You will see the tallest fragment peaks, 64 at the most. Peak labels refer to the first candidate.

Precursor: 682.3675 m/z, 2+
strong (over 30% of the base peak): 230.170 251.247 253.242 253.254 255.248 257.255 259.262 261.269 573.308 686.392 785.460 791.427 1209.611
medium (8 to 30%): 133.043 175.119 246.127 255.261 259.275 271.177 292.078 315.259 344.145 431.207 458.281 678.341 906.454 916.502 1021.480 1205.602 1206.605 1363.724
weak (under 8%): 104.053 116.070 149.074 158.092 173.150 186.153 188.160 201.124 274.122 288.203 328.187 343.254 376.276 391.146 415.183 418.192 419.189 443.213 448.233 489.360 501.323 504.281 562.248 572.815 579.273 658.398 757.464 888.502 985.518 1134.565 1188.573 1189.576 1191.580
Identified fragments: M immonium 104.053; C(cam) immonium 133.043; y1-NH3 158.092; y1 175.119; whole tag 230.170; y2-NH3 271.177; y2 288.203; a1 315.259; int DIV 328.187; b1 343.254; int DDI 344.145; int VMC[+57.0215] 391.146; y3-NH3 431.207; int DDIV 443.213; y3 448.233; b2 458.281; y4-NH3 562.248; b3 573.308; y4 579.273; a4 658.398; y5 678.341; b4 686.392; a5 757.464; b5 785.460; y6 791.427; a6 888.502; y7 906.454; b6 916.502; y8 1021.480; precursor 1363.724
Interpretation: [+229.1629]-IDDIVMC[+57.0215]IR 99%
Share of listed intensity explained: 44%; Backbone bonds with an ion: 8 of 8; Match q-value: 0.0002; From protein: T-complex protein 1 subunit delta (MGAL_10B055591, A0A8B6FND3); Position in protein: 1430-1438; Protein's organism: Mytilus galloprovincialis; Observed mass: 1362.720 Da; Order not shown by the fragments: none

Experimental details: The biological material was derived from Mytilus galloprovincialis. Sample details: material: oocytes; multiplexed conditions: seawater control, DMSO 1.5 M, ethylene glycol 1.5 M, each cryoprotectant with flash freezing or monitored slow freezing; fraction: 5. Digestion of the proteins employed trypsin. The data come from LTQ Orbitrap Elite.